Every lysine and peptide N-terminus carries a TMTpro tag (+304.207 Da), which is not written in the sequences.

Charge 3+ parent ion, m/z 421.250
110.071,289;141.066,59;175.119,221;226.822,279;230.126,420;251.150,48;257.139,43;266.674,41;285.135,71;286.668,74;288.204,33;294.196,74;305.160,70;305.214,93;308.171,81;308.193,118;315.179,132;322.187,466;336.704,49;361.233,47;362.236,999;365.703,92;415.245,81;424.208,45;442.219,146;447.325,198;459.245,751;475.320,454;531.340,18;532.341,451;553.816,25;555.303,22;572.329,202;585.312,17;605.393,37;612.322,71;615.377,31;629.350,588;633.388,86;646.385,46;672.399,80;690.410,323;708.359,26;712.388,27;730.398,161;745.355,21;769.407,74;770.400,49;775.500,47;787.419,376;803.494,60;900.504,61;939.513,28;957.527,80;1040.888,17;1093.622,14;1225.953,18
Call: GIGTGLHFR
Confidence: confident, 99%
Other possibilities: none
Elemental formula: C51[13C]7H93N15[15N]2O14 | Theoretical neutral mass: 1260.7263 Da | Share of listed intensity explained: 88%
Peak labels:
110.071 → Imm-H
175.119 → y1
230.126 → y3(2+)
251.150 → LH internal
257.139 → HF-28 internal
285.135 → HF internal
286.668 → y4(2+)
305.160 → y2-17
305.214 → whole tag
308.171 → GLH internal
315.179 → y5(2+)
322.187 → y2
362.236 → b1
365.703 → y6(2+)
415.245 → parent-18(3+)
442.219 → y3-17
447.325 → a2
459.245 → y3
475.320 → b2
532.341 → b3
555.303 → y4-17
572.329 → y4
605.393 → a4
612.322 → y5-17
615.377 → b4-18
629.350 → y5
633.388 → b4
672.399 → b5-18
690.410 → b5
712.388 → y6-18
730.398 → y6
769.407 → y7-18
770.400 → y7-17
775.500 → a6
787.419 → y7
803.494 → b6
900.504 → y8

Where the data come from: Peptides were produced with trypsin as the protease. Acquisition was done on Orbitrap Fusion Lumos.